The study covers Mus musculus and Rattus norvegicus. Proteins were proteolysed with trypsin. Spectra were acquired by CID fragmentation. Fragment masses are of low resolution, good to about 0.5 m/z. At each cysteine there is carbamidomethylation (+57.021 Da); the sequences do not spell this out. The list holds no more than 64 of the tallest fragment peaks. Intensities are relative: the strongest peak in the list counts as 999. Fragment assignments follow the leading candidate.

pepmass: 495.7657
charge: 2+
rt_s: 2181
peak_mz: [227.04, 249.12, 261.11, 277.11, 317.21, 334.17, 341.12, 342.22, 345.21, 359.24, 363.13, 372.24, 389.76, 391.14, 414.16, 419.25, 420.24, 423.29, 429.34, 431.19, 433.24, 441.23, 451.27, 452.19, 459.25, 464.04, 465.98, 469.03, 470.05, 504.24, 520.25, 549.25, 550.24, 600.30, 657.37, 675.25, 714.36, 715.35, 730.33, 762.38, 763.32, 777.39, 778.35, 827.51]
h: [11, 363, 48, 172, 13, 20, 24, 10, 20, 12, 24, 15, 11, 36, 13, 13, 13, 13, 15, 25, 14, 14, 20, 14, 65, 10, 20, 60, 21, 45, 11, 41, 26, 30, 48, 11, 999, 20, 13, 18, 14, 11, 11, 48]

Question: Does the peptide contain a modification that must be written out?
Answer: Modifications to report: none.

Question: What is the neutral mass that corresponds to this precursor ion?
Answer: The expression (m/z − 1.00728) × 2 evaluates to 989.517 Da.

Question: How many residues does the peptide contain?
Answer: Residues: 9.

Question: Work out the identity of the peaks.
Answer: 261.11 = y2 +NK, 600.30 = y5 +LPE, 657.37 = y6 +G, 714.36 = y7 +G, 827.51 = y8 +L, 277.11 = b2 +YL, 334.17 = b3 +G, 391.14 = b4 +G, 504.24 = b5 +L, 249.12 = a2, 363.13 = a4, 715.35 = y7 isotope

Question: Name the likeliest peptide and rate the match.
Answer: YLGGLPENK
Match confidence: confident
Runners-up: n/a

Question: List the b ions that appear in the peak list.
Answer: b2, b3, b4 and b5.

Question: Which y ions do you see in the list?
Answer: y2, y5, y6, y7 and y8.